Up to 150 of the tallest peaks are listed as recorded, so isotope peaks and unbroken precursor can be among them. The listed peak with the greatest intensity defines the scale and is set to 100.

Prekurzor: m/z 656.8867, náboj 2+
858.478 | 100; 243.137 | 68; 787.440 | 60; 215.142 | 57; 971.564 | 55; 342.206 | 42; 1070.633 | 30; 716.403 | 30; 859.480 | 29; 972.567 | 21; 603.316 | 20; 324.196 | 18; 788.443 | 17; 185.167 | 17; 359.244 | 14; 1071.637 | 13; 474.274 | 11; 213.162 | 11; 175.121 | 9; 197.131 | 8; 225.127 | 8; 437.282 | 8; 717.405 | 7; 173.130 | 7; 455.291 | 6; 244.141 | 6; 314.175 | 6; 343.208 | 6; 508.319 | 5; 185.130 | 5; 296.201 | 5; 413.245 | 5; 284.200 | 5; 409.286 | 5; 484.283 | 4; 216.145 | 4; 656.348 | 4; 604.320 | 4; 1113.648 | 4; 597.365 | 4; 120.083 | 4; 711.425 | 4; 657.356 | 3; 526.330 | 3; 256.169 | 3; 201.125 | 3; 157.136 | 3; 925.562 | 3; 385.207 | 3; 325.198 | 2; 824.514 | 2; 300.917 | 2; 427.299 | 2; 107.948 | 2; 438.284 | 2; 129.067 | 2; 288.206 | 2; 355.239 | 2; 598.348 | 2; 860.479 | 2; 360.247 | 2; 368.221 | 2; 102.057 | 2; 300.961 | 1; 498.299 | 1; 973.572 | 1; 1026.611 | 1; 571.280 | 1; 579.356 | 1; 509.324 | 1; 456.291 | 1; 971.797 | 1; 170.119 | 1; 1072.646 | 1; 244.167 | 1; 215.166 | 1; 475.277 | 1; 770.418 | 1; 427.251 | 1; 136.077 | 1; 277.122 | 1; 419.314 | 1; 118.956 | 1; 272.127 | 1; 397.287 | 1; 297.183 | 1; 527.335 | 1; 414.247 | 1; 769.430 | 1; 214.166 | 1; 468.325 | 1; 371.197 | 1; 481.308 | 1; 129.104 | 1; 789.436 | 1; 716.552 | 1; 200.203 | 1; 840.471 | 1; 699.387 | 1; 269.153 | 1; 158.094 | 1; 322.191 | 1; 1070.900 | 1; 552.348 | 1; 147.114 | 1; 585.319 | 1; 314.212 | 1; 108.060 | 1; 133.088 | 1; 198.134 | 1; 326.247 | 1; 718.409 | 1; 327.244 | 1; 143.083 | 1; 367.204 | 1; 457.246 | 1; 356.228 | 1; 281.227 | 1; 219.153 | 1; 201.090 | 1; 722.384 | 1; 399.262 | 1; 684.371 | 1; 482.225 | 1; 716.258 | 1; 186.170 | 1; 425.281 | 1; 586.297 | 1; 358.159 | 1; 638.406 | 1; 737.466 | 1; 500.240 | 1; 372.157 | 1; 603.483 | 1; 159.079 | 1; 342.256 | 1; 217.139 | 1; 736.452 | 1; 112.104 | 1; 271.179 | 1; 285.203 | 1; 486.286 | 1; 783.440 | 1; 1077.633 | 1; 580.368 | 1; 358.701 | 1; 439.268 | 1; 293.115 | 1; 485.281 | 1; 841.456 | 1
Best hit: EIVIAALEDALR
Probability: 99%
Other possibilities: none
Modifications: none; Calculated mass: 1311.7398 Da; Matched intensity: 85%; Bond coverage: 10 of 11; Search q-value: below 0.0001; From protein: Transcription termination/antitermination protein NusA (nusA, A0AB35FXI8); Protein positions: 21-32; Observed mass: 1311.759 Da; Order taken from the database: E1-I2
Marked peaks:
- 175.121: y_1
- 288.206: y_2
- 359.244: y_3
- 474.274: y_4
- 603.316: y_5
- 716.403: y_6
- 358.701: y_6++
- 787.440: y_7
- 858.478: y_8
- 971.564: y_9
- 486.286: y_9++
- 1070.633: y_10
- 243.137: b_2
- 342.206: b_3
- 455.291: b_4
- 526.330: b_5
- 597.365: b_6
- 158.094: y_1-NH3
- 271.179: y_2-NH3
- 457.246: y_4-NH3
- 769.430: y_7-H2O
- 770.418: y_7-NH3
- 840.471: y_8-H2O
- 841.456: y_8-NH3
- 225.127: b_2-H2O
- 324.196: b_3-H2O
- 437.282: b_4-H2O
- 508.319: b_5-H2O
- 579.356: b_6-H2O
- 102.057: a_1
- 215.142: a_2
- 314.212: a_3
- 427.299: a_4
- 143.083: int AA
- 157.136: int IA-CO
- 185.130: int IA
- 185.167: int IV-CO
- 213.162: int IV
- 256.169: int IAA
- 284.200: int VIA
- 314.175: int ALE
- 326.247: int IVI
- 355.239: int VIAA
- 397.287: int IVIA
- 186.170: int IV-CO isotope
- 214.166: int IV isotope
- 216.145: a_2 isotope
- 244.141: b_2 isotope
- 285.203: int VIA isotope
- 325.198: b_3-H2O isotope
- 343.208: b_3 isotope
- 360.247: y_3 isotope
- 438.284: b_4-H2O isotope
- 456.291: b_4 isotope
- 475.277: y_4 isotope
- 509.324: b_5-H2O isotope
- 527.335: b_5 isotope
- 604.320: y_5 isotope
- 717.405: y_6 isotope
- 718.409: y_6 2nd isotope
- 788.443: y_7 isotope
- 859.480: y_8 isotope
- 860.479: y_8 2nd isotope
- 972.567: y_9 isotope
- 973.572: y_9 2nd isotope
- 1071.637: y_10 isotope
- 1072.646: y_10 2nd isotope

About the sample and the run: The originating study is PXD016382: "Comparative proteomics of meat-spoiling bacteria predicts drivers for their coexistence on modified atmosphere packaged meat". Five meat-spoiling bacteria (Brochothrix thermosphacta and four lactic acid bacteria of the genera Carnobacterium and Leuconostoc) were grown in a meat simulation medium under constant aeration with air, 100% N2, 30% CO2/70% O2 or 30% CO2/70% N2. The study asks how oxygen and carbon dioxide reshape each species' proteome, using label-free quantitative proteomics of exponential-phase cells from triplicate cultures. Recorded for this sample: material: bacterial cells; medium: meat simulation medium; time: exponential growth phase. Proteins were proteolysed with trypsin. Peptides were fragmented with HCD and the spectra were recorded on Q Exactive HF-X.